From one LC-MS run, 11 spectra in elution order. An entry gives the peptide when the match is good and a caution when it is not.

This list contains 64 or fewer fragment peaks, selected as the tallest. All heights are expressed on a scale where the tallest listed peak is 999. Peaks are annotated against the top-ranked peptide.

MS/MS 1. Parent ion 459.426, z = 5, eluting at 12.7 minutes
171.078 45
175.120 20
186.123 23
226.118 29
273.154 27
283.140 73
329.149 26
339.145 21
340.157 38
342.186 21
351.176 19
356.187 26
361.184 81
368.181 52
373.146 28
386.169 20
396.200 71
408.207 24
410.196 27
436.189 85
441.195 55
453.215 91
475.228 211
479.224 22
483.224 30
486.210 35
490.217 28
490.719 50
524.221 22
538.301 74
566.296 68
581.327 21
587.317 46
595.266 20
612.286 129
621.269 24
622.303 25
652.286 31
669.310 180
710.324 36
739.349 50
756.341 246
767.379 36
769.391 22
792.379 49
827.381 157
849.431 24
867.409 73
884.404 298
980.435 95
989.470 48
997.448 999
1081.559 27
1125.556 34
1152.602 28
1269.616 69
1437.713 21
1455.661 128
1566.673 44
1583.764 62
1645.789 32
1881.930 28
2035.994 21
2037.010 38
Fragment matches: 175.120 [y1] | 361.184 [y3] | 475.228 [y4] | 612.286 [y5] | 669.310 [y6] | 756.341 [y7] | 827.381 [y8] | 884.404 [y9] | 997.448 [y10] | 1125.556 [y11] | 1269.616 [y13] | 1455.661 [y15] | 1583.764 [y16] | 792.379 [y16++] | 566.296 [y17+++] | 1881.930 [y19] | 2035.994 [y21] | 769.391 [b17++] | 595.266 [y5-NH3] | 652.286 [y6-NH3] | 980.435 [y10-NH3] | 490.217 [y10-H2O++] | 490.719 [y10-NH3++] | 171.078 [P[Oxidation]G internal] | 186.123 [KG internal] | 226.118 [PQ internal] | 283.140 [GPQ internal] | 329.149 [P[Oxidation]GAS internal] | 386.169 [P[Oxidation]GASG internal] | 453.215 [P[Oxidation]GPQG internal] | 2037.010 [y21 M+1]
Shortlist:
1. GSP[Oxidation]GPQGIKGESGKP[Oxidation]GASGHNGER - 0.65
2. another sequence or form - 0.35

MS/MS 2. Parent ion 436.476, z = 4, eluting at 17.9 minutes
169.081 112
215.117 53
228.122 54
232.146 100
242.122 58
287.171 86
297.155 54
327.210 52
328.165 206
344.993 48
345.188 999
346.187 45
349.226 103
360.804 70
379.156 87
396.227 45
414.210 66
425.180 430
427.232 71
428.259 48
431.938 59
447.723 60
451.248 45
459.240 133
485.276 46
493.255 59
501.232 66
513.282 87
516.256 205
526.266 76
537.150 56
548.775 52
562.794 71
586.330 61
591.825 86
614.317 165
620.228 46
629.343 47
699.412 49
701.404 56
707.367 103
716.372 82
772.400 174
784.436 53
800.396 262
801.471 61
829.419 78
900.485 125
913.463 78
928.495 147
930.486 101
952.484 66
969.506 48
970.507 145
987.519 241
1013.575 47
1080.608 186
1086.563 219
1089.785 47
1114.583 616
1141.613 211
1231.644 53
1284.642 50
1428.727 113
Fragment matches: 232.146 [y2] | 345.188 [y3] | 459.240 [y4] | 516.256 [y5] | 629.343 [y6] | 1141.613 [y11] | 1428.727 [y14] | 501.232 [b5] | 772.400 [b8] | 928.495 [b9] | 493.255 [b10++] | 614.317 [b12++] | 1284.642 [b13] | 215.117 [y2-NH3] | 328.165 [y3-NH3] | 562.794 [y11-NH3++] | 297.155 [b3-H2O] | 548.775 [b11-H2O++] | 287.171 [a3]
Shortlist:
1. GEKGETGLRGEIGNP[Oxidation]GR - 0.75
2. another sequence or form - 0.25

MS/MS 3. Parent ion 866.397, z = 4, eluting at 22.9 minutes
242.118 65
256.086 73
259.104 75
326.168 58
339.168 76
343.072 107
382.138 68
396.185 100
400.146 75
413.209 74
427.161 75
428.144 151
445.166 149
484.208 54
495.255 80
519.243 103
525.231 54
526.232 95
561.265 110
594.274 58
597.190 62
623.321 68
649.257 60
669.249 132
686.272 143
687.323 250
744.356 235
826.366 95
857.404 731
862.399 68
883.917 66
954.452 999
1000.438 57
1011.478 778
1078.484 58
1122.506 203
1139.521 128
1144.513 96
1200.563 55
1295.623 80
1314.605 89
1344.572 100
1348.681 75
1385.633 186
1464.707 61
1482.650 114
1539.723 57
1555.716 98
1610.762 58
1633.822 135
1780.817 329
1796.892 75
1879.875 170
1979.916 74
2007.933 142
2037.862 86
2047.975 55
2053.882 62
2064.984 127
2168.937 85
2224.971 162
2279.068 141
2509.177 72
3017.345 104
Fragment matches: 519.243 [y5] | 687.323 [y7] | 744.356 [y8] | 857.404 [y9] | 954.452 [y10] | 1011.478 [y11] | 1139.521 [y12] | 1295.623 [y14] | 259.104 [b3] | 445.166 [b5] | 686.272 [b8] | 2224.971 [b25] | 1122.506 [y12-NH3] | 561.265 [y12-H2O++] | 427.161 [b5-H2O] | 428.144 [b5-NH3] | 669.249 [b8-NH3] | 339.168 [P[Oxidation]GPA internal] | 396.185 [QGPP[Oxidation] internal] | 525.231 [P[Oxidation]GPAGE internal]
Shortlist:
1. GNSGEP[Oxidation]GAP[Oxidation]GNKGDTGAKGEP[Oxidation]GP[Oxidation]AGVQGPP[Oxidation]GPAGEEGK - 0.40
2. another sequence or form - 0.60

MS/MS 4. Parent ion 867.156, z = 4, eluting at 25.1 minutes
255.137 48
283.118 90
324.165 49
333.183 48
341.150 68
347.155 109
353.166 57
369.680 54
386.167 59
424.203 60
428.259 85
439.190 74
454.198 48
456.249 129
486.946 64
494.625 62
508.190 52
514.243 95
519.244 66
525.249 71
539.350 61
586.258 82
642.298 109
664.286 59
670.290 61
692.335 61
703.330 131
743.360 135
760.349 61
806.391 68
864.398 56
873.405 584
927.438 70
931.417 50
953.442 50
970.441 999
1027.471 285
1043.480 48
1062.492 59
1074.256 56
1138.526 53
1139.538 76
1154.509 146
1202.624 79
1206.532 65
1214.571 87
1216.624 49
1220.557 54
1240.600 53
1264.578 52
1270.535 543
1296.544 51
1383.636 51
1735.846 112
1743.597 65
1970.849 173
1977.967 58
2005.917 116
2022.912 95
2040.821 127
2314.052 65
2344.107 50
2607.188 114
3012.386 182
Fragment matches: nothing assigned
Shortlist: none found

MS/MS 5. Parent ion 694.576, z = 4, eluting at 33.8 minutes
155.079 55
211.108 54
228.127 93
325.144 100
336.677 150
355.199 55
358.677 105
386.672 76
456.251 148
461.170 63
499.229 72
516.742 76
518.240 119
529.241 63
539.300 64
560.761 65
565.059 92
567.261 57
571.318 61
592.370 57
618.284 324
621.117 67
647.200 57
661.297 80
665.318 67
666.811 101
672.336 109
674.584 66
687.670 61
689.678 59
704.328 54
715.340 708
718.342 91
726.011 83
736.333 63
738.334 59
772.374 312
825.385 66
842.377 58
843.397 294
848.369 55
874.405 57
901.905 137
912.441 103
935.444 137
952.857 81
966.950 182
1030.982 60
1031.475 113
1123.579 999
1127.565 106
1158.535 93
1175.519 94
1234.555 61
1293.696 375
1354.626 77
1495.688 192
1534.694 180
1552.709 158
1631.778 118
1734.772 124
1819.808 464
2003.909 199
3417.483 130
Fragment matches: 618.284 [y6] | 715.340 [y7] | 843.397 [y9] | 1495.688 [b16] | 1552.709 [b17] | 825.385 [b18++] | 1819.808 [b20] | 966.950 [b21++] | 2003.909 [b22] | 1030.982 [b23++] | 567.261 [b7-H2O] | 1234.555 [b14-NH3] | 1534.694 [b17-H2O] | 901.905 [b20-NH3++] | 355.199 [P[Oxidation]GLA internal] | 1031.475 [b23++ M+1]
Shortlist:
1. QGPSGASGERGPP[Oxidation]GP[Oxidation]MGPP[Oxidation]GLAGPP[Oxidation]GESGR - 0.15
2. QGPSGASGERGPP[Oxidation]GPM[Oxidation]GPP[Oxidation]GLAGPP[Oxidation]GESGR - 0.10
3. another sequence or form - 0.75
Too few site-determining ions to place the modification firmly.

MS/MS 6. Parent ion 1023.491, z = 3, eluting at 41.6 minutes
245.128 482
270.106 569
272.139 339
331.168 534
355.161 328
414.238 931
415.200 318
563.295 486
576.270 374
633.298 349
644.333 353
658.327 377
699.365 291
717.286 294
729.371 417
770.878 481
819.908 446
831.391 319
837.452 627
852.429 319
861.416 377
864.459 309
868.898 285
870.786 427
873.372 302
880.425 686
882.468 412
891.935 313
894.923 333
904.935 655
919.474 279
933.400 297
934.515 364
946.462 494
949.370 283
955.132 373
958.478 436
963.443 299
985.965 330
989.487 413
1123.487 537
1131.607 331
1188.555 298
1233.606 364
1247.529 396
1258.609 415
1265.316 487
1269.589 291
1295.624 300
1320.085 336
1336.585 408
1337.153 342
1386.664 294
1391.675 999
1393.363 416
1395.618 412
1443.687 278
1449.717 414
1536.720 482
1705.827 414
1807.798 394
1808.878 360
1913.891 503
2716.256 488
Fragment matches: 414.238 [y4] | 272.139 [y5++] | 882.468 [y9] | 1295.624 [y13] | 1449.717 [y15] | 1536.720 [y16] | 989.487 [y21++] | 963.443 [b11] | 864.459 [y9-H2O]
Shortlist:
1. GDAGPP[Oxidation]GPQGLQGIP[Oxidation]GTSGPP[Oxidation]GENGKPGEP[Oxidation]GPK - 0.30
2. another sequence or form - 0.70

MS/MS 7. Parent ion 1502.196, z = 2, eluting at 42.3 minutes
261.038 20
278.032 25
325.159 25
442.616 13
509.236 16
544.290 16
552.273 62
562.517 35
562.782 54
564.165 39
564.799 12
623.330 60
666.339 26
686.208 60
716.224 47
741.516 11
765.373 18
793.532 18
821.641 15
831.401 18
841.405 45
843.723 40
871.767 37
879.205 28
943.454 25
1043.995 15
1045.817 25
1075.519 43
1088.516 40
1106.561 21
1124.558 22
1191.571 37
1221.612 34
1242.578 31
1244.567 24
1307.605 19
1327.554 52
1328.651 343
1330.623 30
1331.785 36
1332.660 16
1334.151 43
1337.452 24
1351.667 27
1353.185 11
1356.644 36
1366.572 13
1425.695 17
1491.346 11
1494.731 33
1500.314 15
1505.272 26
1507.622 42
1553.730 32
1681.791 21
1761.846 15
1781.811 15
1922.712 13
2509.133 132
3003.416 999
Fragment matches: 544.290 [y6] | 943.454 [y10] | 1242.578 [y13] | 1781.811 [y19] | 2509.133 [y27] | 552.273 [b7] | 1075.519 [b13] | 1761.846 [b20]
Shortlist:
1. GPP[Oxidation]GAVGAP[Oxidation]GPQGFQGPAGEP[Oxidation]GEP[Oxidation]GQTGPAGSR - 0.35
2. another sequence or form - 0.65

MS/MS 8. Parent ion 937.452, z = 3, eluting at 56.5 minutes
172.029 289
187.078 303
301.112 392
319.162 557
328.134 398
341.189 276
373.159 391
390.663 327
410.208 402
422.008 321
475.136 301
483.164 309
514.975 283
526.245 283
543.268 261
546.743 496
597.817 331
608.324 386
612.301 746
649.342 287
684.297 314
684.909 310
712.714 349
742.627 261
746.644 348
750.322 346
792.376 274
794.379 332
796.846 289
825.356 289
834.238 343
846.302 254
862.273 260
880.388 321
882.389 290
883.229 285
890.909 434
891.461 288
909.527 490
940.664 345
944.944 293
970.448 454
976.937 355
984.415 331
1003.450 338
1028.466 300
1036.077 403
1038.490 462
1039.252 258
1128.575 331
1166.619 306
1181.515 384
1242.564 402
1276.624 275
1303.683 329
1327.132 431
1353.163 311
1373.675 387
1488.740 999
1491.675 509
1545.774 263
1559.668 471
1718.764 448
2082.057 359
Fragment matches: nothing assigned
Shortlist: not identified

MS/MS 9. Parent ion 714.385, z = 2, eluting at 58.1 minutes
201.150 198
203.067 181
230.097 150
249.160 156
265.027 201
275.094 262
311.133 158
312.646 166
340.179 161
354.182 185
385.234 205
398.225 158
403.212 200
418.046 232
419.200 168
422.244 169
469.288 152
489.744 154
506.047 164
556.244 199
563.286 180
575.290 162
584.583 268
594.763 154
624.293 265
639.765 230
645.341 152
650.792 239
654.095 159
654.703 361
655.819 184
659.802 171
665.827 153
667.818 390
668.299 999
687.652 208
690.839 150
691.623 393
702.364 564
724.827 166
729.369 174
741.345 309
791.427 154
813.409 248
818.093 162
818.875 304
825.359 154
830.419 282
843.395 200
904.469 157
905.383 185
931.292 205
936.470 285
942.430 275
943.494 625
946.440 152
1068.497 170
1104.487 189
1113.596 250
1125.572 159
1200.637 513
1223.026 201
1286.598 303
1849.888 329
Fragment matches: 645.341 [y5] | 702.364 [y6] | 830.419 [y7] | 943.494 [y8] | 1113.596 [y10] | 1200.637 [y11] | 354.182 [b4-H2O]
Shortlist:
1. NLSGIIQGINQDR - 0.99
Chemical formula: C59H102N20O21
Protein: Laminin subunit alpha-5 (Lama5, F1MAN8)
Location: 2499-2511
Specificity: one end was not made by the enzyme

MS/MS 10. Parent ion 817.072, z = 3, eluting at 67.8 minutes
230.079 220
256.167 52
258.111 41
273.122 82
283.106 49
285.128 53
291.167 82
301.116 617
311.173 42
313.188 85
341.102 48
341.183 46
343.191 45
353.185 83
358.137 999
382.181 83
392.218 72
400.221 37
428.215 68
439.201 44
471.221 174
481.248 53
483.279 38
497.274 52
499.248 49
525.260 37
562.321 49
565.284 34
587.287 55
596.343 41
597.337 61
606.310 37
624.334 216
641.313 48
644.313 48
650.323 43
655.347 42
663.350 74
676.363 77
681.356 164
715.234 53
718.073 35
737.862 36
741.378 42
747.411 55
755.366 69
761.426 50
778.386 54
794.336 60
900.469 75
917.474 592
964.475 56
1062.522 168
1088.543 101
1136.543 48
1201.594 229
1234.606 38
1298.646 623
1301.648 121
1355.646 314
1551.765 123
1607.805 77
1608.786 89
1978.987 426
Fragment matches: nothing assigned
Shortlist: no reliable match

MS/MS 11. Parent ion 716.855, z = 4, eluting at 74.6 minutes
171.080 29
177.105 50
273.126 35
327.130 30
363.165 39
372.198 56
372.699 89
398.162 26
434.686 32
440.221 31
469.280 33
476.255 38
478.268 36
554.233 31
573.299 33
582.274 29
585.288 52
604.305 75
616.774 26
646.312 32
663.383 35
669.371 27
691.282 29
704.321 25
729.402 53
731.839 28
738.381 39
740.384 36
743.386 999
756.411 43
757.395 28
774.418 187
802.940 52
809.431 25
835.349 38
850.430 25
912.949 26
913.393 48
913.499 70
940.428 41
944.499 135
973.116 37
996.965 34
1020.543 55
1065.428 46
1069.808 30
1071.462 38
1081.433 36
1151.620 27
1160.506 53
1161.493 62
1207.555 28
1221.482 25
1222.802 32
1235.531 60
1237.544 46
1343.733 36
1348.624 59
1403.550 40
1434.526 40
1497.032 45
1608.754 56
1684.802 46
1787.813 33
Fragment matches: 743.386 [y7] | 372.198 [y7++] | 913.499 [y9] | 363.165 [b4] | 476.255 [b5] | 604.305 [b6] | 774.418 [b8] | 944.499 [b10] | 1608.754 [b17] | 756.411 [b8-H2O] | 757.395 [b8-NH3] | 177.105 [a2]
Shortlist:
1. GFTGLQGLP[Oxidation]GPP[Oxidation]GPNGEQGSAGIP[Oxidation]GPFGPR - 0.25
2. GFTGLQGLP[Oxidation]GPP[Oxidation]GPNGEQGSAGIPGPFGP[Oxidation]R - 0.05
3. another sequence or form - 0.70
Too few site-determining ions to place the modification firmly.

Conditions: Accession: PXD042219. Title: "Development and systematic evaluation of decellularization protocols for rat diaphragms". Sample species: Rattus norvegicus. About 5 mg decellularized diaphragm tissue was homogenized and lyophilized, then digested by filter-aided sample preparation (FASP). Nano-LC (UltiMate 3000) coupled to an ESI-QTOF Impact II mass spectrometer. Protein digestion was performed with trypsin. The mass spectrometer was impact II.